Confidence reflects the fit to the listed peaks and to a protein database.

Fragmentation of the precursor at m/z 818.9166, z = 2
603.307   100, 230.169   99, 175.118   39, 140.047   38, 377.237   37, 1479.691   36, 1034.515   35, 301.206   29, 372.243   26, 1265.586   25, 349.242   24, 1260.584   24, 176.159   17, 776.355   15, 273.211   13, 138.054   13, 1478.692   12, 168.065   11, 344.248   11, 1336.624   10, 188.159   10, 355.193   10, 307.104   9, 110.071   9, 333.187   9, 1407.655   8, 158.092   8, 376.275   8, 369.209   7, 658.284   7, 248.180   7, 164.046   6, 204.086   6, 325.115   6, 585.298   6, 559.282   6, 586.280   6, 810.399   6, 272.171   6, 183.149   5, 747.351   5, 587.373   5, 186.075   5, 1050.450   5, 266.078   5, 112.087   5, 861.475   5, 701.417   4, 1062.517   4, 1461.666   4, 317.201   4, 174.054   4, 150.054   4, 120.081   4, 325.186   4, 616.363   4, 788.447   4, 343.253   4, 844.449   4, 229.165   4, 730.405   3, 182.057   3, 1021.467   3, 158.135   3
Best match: (tmt)-AAPFNNW(diox)LESAR
Confidence: 0.90
Not ruled out: n/a
Modifications: a TMT 6/10/11-plex tag on the N-terminus and dioxidation on W7 | Calculated monoisotopic mass: 1635.8208 Da | Bond coverage: 8 of 11 | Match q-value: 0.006 | Precursor neutral mass: 1635.819 Da | Stretches of unproven order: P3-F4, L8-E9, S10-A11
Ion assignments: 230.169: intact tag, 175.118: y1, 1034.515: a7, 301.206: b1, 372.243: b2, 1265.586: y10, 776.355: y6-NH3, 273.211: a1, 344.248: a2, 1336.624: y11, 333.187: y3, 158.092: y1-NH3, 810.399: parent-NH3++, 112.087: imm R-NH3, 1062.517: b7, 120.081: imm F, 616.363: b4, 844.449: b6, 730.405: b5, 1021.467: y8

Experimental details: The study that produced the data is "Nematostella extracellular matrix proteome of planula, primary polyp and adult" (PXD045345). The biological source of the sample is Nematostella vectensis. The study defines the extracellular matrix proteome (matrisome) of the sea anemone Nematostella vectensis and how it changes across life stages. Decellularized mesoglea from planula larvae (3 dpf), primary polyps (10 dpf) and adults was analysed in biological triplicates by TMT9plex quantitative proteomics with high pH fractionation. Experimental condition: material: decellularized mesoglea (extracellular matrix). Peptides were produced with trypsin as the protease. Spectra from Q Exactive.